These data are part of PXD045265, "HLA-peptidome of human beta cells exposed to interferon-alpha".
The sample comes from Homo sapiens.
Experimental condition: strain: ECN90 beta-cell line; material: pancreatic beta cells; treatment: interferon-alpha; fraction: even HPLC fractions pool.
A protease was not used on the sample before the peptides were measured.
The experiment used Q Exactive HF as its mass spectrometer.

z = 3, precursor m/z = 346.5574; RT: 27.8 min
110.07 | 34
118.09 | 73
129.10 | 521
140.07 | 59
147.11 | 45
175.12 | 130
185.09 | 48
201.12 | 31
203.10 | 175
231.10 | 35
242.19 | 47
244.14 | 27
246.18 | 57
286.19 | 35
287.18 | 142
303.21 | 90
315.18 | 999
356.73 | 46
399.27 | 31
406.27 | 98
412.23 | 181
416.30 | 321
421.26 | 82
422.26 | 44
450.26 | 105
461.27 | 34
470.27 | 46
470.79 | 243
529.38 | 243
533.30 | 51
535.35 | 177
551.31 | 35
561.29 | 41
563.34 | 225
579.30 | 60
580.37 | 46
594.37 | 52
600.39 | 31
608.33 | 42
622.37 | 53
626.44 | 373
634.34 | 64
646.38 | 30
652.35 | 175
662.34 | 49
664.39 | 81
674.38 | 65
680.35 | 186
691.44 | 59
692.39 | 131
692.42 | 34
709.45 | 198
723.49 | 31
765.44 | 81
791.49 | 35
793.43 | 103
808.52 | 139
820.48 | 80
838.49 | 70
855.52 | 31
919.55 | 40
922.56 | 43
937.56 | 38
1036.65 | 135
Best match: RSAPPLLKR
Match probability: 0.99
Chemical formula: C46H84N16O11
Calculated monoisotopic mass: 1036.6505 Da
Mass error: -0.2 ppm
Measured neutral mass: 1036.650 Da
Residues whose order the peaks leave open: R1-S2
Annotated peaks:
175.12 → y1
244.14 → b2
286.19 → y2-NH3
287.18 → a3
303.21 → y2
315.18 → b3
399.27 → y3-NH3
412.23 → b4
416.30 → y3
529.38 → y4
594.37 → a6
622.37 → b6
626.44 → y5
723.49 → y6